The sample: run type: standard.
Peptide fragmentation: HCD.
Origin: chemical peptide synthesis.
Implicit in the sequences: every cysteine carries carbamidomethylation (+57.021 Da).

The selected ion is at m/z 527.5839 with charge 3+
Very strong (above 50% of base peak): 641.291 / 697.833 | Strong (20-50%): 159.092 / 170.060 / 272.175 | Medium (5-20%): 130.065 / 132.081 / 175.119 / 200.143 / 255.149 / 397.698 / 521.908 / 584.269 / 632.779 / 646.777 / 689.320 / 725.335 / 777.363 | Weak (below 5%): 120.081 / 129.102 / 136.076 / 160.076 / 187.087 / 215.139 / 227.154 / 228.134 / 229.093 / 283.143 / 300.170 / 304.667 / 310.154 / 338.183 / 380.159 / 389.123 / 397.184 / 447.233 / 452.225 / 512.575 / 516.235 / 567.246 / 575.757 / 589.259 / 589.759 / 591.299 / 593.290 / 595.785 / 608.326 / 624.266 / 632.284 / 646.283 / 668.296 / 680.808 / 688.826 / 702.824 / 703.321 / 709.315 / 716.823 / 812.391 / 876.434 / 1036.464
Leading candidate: WLNNCVGERNYR
Match confidence: near certain, 99%
Calculated monoisotopic mass: 1579.7314 Da; Intensity explained: 71%; Neutral mass: 1579.730 Da; Residues the ladder does not order: N4-C5, G7-E8
Fragment matches: 136.076 -> Imm-Y; 159.092 -> Imm-W; 175.119 -> y1; 228.134 -> internal LN; 229.093 -> internal NN; 272.175 -> a2; 300.170 -> b2; 304.667 -> y4^2; 338.183 -> y2; 389.123 -> internal NNC; 397.184 -> b3-NH3; 397.698 -> y6^2; 447.233 -> y7^2; 452.225 -> y3; 521.908 -> prec-NH3^3; 575.757 -> y9-NH3^2; 584.269 -> y9^2; 591.299 -> y4-NH3; 608.326 -> y4; 632.284 -> y10-H2O^2; 632.779 -> y10-NH3^2; 641.291 -> y10^2; 688.826 -> y11-H2O^2; 689.320 -> y11-NH3^2; 697.833 -> y11^2; 777.363 -> y6-NH3; 876.434 -> y7-NH3; 1036.464 -> y8-NH3